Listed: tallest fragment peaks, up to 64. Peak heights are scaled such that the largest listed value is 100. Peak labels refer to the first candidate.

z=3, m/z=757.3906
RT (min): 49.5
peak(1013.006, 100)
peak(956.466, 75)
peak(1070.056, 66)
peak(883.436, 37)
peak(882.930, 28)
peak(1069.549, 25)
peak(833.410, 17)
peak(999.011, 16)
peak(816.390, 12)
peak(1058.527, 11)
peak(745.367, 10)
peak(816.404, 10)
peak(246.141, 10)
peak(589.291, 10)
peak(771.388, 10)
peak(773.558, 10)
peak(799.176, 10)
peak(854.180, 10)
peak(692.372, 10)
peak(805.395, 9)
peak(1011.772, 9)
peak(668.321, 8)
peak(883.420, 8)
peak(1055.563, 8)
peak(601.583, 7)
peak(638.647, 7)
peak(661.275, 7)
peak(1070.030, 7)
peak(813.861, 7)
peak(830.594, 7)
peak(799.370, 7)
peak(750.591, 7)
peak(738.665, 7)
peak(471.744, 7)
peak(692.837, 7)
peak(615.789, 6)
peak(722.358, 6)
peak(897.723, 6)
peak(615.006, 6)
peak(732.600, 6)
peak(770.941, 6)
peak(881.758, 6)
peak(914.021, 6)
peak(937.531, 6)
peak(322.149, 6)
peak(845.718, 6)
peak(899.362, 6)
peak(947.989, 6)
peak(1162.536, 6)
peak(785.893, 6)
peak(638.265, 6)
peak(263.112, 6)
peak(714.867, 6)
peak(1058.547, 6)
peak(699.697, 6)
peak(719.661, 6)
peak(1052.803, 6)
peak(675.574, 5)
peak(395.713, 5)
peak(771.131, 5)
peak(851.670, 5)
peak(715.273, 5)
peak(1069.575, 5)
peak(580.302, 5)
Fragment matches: y2 = 246.141; b3 = 322.149; b11++ = 615.789; b6 = 745.367; b7 = 816.404; b16++ = 833.410; b17++ = 882.930; b17++ 13C = 883.436; b18++ = 956.466; b19++ = 1013.006; b9 = 1058.527; b20++ = 1069.549
Peptide: SHPFYLALEDGGLAHGVFLLN
Chance of being right: 0.99
Alternatives: n/a
Theoretical neutral mass: 2269.1532 Da | Intensity explained: 44% | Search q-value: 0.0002 | Residues whose order the peaks leave open: S1-P3, F4-L6, L8-E9, D10-G11, G12-G16

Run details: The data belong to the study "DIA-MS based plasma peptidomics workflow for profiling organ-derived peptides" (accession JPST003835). Biological source: Mus musculus. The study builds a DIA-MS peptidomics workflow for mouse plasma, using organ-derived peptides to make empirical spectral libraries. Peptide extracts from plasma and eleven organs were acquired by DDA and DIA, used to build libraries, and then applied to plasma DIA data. Experimental condition: material: cerebellum; extract: endogenous peptide extract. No digest: the peptides were measured without adding a protease. MS instrument: timsTOF HT.